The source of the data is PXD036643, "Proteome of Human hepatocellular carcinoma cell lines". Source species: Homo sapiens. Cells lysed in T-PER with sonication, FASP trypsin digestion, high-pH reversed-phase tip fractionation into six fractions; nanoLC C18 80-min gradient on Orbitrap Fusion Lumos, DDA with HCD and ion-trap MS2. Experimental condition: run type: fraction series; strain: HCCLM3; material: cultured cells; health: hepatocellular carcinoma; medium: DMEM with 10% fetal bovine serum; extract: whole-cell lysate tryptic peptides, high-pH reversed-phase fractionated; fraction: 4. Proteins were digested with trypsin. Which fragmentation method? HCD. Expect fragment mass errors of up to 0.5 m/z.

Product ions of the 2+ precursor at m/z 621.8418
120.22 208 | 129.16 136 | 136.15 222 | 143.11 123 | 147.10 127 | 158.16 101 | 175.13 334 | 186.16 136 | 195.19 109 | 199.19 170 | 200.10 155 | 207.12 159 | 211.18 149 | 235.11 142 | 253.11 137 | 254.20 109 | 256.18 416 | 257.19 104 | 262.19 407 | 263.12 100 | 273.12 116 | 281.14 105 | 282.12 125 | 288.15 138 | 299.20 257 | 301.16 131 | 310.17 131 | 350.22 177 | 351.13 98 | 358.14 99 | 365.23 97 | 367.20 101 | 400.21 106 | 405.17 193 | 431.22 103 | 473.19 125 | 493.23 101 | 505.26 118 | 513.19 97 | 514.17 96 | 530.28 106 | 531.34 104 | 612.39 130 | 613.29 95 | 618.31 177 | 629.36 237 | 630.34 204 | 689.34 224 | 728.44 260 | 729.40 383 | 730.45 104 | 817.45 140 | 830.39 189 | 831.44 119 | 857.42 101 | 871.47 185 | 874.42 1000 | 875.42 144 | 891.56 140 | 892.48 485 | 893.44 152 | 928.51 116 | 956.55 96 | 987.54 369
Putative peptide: AALLGQALQDSR
Match confidence: 99%
Runners-up: none close
Elemental formula: C52H91N17O18; Calculated monoisotopic mass: 1241.6728 Da; Error: -3.0 ppm; Share of listed intensity explained: 31%; Bonds covered: 9 of 11; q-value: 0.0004; Protein match: Thioredoxin reductase 1, cytoplasmic (TXNRD1, Q16881); Position in protein: 223-234; Species: Homo sapiens; Neutral mass: 1241.669 Da; Peptide ends: one end was not made by the enzyme; Residues the ladder does not order: Q9-D10
Explained peaks:
120.22 208 = unknown | 129.16 136 = unknown | 136.15 222 = unknown | 143.11 123 = b2 | 147.10 127 = unknown | 158.16 101 = unknown | 175.13 334 = y1 | 186.16 136 = unknown | 195.19 109 = unknown | 199.19 170 = unknown | 200.10 155 = unknown | 207.12 159 = unknown | 211.18 149 = unknown | 235.11 142 = unknown | 253.11 137 = unknown | 254.20 109 = unknown | 256.18 416 = b3 | 257.19 104 = unknown | 262.19 407 = y2 | 263.12 100 = unknown | 273.12 116 = unknown | 281.14 105 = unknown | 282.12 125 = unknown | 288.15 138 = unknown | 299.20 257 = unknown | 301.16 131 = unknown | 310.17 131 = unknown | 350.22 177 = unknown | 351.13 98 = unknown | 358.14 99 = unknown | 365.23 97 = unknown | 367.20 101 = unknown | 400.21 106 = unknown | 405.17 193 = unknown | 431.22 103 = unknown | 473.19 125 = unknown | 493.23 101 = unknown | 505.26 118 = y4 | 513.19 97 = unknown | 514.17 96 = unknown | 530.28 106 = unknown | 531.34 104 = unknown | 612.39 130 = unknown | 613.29 95 = unknown | 618.31 177 = y5 | 629.36 237 = unknown | 630.34 204 = unknown | 689.34 224 = y6 | 728.44 260 = unknown | 729.40 383 = unknown | 730.45 104 = unknown | 817.45 140 = y7 | 830.39 189 = unknown | 831.44 119 = unknown | 857.42 101 = y8-NH3 | 871.47 185 = unknown | 874.42 1000 = y8 | 875.42 144 = y8 M+1 | 891.56 140 = unknown | 892.48 485 = unknown | 893.44 152 = unknown | 928.51 116 = unknown | 956.55 96 = unknown | 987.54 369 = y9